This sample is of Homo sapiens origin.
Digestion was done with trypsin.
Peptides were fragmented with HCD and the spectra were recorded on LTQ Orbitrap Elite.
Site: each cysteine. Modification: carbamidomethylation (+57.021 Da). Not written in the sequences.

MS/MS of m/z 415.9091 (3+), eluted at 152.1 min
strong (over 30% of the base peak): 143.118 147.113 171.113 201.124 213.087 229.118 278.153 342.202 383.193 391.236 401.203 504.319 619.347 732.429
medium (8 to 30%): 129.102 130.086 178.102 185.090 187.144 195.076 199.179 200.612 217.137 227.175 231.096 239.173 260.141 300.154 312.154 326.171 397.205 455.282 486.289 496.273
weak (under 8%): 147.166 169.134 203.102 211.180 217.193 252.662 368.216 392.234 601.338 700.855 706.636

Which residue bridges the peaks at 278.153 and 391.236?
With a residue mass of 113.084, leucine or isoleucine (L/I) matches the gap of 113.083.

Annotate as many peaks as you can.
147.113  y1 +K
278.153  y2 +M
391.236  y3 +I
504.319  y4 +L
252.662  y4^2
619.347  y5 +D
732.429  y6 +L
171.113  b2 +AV
300.154  b3 +E
401.203  b4 +T
129.102  y1-H2O
130.086  y1-NH3
260.141  y2-H2O
601.338  y5-H2O
383.193  b4-H2O
496.273  b5-H2O
143.118  a2
199.179  internal-LL-CO
201.124  internal-VE-CO
203.102  internal-ET-CO
213.087  internal-ET-H2O
227.175  internal-LL
229.118  internal-VE
231.096  internal-ET
342.202  internal-LLD
455.282  internal-LLDL

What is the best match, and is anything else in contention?
AVETLLDLIMK, very strong, 99%